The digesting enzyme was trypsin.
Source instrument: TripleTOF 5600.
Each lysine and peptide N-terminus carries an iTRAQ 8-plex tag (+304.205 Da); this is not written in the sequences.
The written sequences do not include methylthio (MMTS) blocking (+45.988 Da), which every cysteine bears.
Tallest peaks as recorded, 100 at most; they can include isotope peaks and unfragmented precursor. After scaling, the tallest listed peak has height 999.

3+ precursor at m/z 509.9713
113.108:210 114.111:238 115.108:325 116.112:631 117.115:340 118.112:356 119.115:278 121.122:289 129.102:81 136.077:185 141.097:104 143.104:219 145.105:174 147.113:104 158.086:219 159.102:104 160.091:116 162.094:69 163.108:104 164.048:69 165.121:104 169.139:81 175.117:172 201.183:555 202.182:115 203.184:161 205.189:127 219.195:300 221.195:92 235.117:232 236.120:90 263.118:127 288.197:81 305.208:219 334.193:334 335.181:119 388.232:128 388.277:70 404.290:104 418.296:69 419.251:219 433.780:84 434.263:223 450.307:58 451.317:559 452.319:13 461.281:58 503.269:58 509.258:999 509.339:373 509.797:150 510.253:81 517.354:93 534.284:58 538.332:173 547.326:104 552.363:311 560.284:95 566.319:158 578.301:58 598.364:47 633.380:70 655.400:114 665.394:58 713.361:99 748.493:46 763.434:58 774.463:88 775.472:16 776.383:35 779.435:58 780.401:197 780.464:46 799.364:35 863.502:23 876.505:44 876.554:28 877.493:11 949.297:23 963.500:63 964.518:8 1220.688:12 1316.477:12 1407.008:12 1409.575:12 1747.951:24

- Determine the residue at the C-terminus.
  It is lysine (K).

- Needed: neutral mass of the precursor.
  The neutral mass is 1526.892 Da, from (m/z − 1.00728) × 3.

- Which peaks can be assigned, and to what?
  451.317 (y1 +K), 552.363 (y2 +T), 748.493 (y4 +PV), 863.502 (y5 +D), 419.251 (b1 +N), 566.319 (b2 +F), 665.394 (b3 +V), 780.401 (b4 +D), 538.332 (a2), 113.108 (reporter), 114.111 (reporter), 115.108 (reporter), 116.112 (reporter), 117.115 (reporter), 118.112 (reporter), 119.115 (reporter), 121.122 (reporter), 452.319 (y1 13C)

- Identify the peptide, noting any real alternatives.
  NFVDPVTK
Confidence: 98%